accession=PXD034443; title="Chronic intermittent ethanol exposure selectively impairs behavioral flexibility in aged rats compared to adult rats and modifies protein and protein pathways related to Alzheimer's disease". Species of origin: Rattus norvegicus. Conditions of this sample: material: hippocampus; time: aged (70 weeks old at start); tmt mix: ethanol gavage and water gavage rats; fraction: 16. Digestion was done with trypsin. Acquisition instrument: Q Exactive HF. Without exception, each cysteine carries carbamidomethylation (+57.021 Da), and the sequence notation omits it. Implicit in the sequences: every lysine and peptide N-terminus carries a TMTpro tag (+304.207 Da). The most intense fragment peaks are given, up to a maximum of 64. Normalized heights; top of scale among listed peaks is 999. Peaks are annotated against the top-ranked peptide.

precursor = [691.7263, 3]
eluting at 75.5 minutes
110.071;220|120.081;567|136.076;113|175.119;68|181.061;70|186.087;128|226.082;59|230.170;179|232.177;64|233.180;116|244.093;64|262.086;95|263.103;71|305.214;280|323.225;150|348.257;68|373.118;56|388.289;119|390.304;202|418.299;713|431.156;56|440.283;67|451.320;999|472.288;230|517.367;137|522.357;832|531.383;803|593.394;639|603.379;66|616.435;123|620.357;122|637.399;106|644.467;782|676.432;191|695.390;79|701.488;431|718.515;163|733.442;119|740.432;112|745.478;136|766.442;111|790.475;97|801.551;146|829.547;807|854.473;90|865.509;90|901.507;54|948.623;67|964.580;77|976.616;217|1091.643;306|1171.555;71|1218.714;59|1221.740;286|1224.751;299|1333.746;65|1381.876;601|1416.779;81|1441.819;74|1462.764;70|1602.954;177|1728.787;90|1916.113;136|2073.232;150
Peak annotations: 451.32 [y1+ +K] | 522.36 [y2+ +A] | 593.39 [y3+ +A] | 740.43 [y4+ +M(+15.99)] | 854.47 [y5+ +N] | 418.30 [b1+ +I] | 531.38 [b2+ +I] | 644.47 [b3+ +L] | 701.49 [b4+ +G] | 829.55 [b5+ +Q] | 976.62 [b6+ +F] | 1091.64 [b7+ +D] | 1333.75 [b9+ +QN] | 676.43 [y4-CH4SO+] | 790.48 [y5-CH4SO+] | 1416.78 [b10-CH4SO+] | 1462.76 [b10-H2O+] | 390.30 [a1+] | 801.55 [a5+] | 948.62 [a6+] | 186.09 [int(GQ)] | 244.09 [int(DQ)] | 262.09 [int(NM(+15.99))] | 263.10 [int(FD)] | 120.08 [imm. F] | 305.21 [intact tag]
Candidates:
  IILGQFDQNM(+15.99)AAK - 0.99
Formula: C80[13C]14H155N19[15N]4O26S | Calculated mass: 2072.1585 Da | Precursor mass error: -0.7 ppm | Matched intensity: 64% | Bond coverage: 12 of 12 | From protein: Gamma-aminobutyric acid type B receptor subunit 2 (Gabbr2, O88871) | Residues: 249-261 | Order not shown by the fragments: none